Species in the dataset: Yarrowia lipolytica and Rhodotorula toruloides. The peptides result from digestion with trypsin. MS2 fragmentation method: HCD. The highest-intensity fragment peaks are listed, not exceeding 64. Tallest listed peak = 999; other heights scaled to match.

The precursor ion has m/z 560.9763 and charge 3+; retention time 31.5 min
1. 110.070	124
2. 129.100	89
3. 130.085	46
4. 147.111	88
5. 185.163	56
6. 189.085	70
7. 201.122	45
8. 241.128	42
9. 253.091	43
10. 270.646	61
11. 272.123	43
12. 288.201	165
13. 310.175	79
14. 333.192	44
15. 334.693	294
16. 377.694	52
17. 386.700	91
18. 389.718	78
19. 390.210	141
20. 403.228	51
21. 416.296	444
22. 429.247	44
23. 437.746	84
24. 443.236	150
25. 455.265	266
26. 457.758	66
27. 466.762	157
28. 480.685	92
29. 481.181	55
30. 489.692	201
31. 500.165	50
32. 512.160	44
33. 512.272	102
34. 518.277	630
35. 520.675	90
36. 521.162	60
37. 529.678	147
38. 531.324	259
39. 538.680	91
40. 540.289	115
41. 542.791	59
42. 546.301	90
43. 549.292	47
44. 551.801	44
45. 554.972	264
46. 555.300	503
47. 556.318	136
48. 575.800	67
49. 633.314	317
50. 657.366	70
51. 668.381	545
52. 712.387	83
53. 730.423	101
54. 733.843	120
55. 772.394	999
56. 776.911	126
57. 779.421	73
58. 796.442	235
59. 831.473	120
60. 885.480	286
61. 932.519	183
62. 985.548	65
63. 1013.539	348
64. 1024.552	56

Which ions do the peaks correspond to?
147.111: y1 +K
416.296: y3 +IR
531.324: y4 +D
668.381: y5 +H
334.693: y5++
796.442: y6 +Q
455.265: y7++ +L
1024.552: y8 +D
712.387: y12++
443.236: b4
556.318: b5 +L
657.366: b6 +T
772.394: b7 +D
386.700: b7++
885.480: b8 +L
1013.539: b9 +Q
575.800: b10++ +H
633.314: b11++ +D
129.100: y1-H2O
130.085: y1-NH3
779.421: y6-NH3
389.718: y6-H2O++
390.210: y6-NH3++
241.128: b2-NH3
377.694: b7-H2O++
554.972: prec-H2O+++
555.300: prec-NH3+++
253.091: int(HD)
110.070: immonium H

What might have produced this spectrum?
TRGQLTDLQHDIRK
Est. probability: 99%

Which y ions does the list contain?
y1, y3, y4, y5, y6, y7, y8 and y12.

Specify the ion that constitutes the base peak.
That peak, m/z 772.394, is b7: the first 7 residues (TRGQLTD), charge 1+.

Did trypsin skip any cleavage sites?
2, after R2 and R13.